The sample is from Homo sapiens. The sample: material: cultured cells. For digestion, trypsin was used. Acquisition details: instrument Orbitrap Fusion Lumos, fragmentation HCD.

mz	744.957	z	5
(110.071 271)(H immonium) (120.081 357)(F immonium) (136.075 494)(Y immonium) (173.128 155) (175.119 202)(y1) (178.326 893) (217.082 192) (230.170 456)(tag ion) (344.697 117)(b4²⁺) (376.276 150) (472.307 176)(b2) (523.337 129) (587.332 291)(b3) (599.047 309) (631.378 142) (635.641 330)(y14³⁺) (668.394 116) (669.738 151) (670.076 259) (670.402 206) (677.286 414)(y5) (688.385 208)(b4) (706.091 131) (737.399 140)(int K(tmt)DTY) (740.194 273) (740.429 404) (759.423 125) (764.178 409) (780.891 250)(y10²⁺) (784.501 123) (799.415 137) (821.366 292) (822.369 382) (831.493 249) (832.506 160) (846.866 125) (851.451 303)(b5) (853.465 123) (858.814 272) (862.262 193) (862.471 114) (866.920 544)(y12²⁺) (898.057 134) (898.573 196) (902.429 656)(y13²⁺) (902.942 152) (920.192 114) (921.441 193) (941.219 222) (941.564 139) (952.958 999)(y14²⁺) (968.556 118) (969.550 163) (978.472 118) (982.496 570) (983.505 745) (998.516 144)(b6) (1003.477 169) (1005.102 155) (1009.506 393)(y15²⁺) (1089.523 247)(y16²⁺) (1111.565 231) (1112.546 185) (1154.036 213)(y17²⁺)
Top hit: NK(tmt)DTYFLSSEEC(cam)ITAGDFQNK(tmt)HPNMC(cam)R
Match confidence: 0.99
Elemental formula: C153[13C]8H248N42[15N]2O51S3; Theoretical neutral mass: 3719.7536 Da; Share of listed intensity explained: 42%; Protein match: Nuclear protein localization protein 4 homolog (NPLOC4, Q8TAT6); Position in protein: 330-356; Taxon: Homo sapiens; Order taken from the database: N1-K2, L7-E10, G16-D17, F18-H22, P23-C26